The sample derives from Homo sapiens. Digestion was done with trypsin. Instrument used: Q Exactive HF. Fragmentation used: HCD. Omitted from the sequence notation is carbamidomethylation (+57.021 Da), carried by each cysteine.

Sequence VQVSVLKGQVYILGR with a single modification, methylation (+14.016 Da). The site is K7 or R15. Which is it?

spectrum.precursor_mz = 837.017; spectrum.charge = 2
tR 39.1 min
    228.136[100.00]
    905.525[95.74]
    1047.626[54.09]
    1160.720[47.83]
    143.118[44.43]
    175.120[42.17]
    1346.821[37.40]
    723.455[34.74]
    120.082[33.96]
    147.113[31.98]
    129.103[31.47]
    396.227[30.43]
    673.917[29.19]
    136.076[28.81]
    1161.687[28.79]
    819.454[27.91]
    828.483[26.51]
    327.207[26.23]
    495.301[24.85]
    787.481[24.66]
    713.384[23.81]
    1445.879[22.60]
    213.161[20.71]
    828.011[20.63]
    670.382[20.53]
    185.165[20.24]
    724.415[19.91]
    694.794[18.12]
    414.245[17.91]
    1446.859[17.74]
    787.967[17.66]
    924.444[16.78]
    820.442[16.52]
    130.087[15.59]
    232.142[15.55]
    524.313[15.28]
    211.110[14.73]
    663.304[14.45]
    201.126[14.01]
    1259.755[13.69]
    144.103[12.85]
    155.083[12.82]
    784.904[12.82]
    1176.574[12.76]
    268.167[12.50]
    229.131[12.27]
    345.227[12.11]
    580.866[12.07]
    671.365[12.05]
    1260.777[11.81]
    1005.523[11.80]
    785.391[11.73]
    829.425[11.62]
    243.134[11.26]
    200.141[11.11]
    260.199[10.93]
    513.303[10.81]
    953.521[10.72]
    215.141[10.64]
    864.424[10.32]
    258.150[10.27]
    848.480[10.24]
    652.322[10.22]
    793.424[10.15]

The site is K7, and the peptide is written VQVSVLK(me)GQVYILGR. ion(s): y1 at 175.120, y2 at 232.142 and y8 at 905.525 | fits: K7 | does not fit: R15.

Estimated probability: 90%
Peak identities: y1 (175.120); y2 (232.142); y3 (345.227); y8 (905.525); y9 (1047.626); y9++ (524.313); y10 (1160.720); y10++ (580.866); y12 (1346.821); y12++ (673.917); y13 (1445.879); y13++ (723.455); y14++ (787.481); b2 (228.136); b3 (327.207); b4 (414.245); b5 (513.303); b2-NH3 (211.110); b4-H2O (396.227); b5-H2O (495.301); a2 (200.141); parent-H2O++ (828.011); internal-VL-CO (185.165); internal-VL (213.161); imm. Y (136.076)